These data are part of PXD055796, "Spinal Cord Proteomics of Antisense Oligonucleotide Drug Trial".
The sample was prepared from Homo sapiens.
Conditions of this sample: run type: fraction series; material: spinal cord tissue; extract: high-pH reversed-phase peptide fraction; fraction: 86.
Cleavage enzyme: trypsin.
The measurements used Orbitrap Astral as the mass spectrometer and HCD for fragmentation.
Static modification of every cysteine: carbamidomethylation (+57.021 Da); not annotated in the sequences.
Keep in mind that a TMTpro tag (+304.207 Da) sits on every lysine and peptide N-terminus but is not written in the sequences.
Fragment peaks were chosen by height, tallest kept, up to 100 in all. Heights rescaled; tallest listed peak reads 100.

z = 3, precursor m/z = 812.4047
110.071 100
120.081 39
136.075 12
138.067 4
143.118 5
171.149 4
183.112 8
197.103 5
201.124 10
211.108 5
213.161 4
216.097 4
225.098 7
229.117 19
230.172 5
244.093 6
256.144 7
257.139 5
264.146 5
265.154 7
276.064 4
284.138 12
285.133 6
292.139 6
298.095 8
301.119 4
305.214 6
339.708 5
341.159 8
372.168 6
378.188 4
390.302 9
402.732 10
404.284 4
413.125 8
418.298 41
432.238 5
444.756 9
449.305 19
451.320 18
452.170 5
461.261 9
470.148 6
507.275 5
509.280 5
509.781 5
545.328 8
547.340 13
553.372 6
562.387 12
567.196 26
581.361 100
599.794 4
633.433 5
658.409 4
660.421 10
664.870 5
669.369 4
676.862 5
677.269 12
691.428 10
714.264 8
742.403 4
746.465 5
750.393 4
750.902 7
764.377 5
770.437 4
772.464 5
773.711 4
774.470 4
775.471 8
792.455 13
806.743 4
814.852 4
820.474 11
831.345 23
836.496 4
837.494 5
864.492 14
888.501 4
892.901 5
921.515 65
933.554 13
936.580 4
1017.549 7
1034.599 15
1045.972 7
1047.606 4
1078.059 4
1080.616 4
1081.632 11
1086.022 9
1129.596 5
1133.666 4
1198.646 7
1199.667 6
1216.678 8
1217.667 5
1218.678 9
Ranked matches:
#1 LYPWGIVEVENPGHCDFV	99%
PTMs: only the fixed ones
Chemical formula: C107[13C]7H164N24[15N]2O31S
Theoretical neutral mass: 2434.1952 Da
Share of listed intensity explained: 59%
Cleavages seen: 9 of 17
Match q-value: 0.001
Protein: Septin-4 (SEPTIN4, O43236)
Position in protein: 364-381
Species: Homo sapiens
Precursor neutral mass: 2434.192 Da
Stretches of unproven order: P3-W4, E8-N11, P12-G13, H14-D16, F17-V18
Peak annotations: b2+ 581.361, imm. H 110.071, b5+ 921.515, b1+ 418.298, imm. F 120.081, internal-PGHCD 567.196, y7+ 831.345, internal-VE 229.117, b6+ 1034.599, b4+ 864.492, y5+ 677.269, imm. Y 136.075, internal-PW 284.138, internal-VE-CO 201.124, a1+ 390.302, b16++ 1086.022, internal-PGHCDF 714.264, internal-PWG 341.159, internal-HCD 413.125, internal-HC 298.095, internal-PW-CO 256.144, y2+ 265.154, internal-PGH 292.139, internal-GHCD 470.148, a2+ 553.372, tag ion 305.214, internal-EN 244.093, internal-PGHC 452.170, internal-VE-H2O 211.108, internal-CD 276.064, internal-EN-CO 216.097, internal-IV 213.161, b7+ 1133.666, a4+ 836.496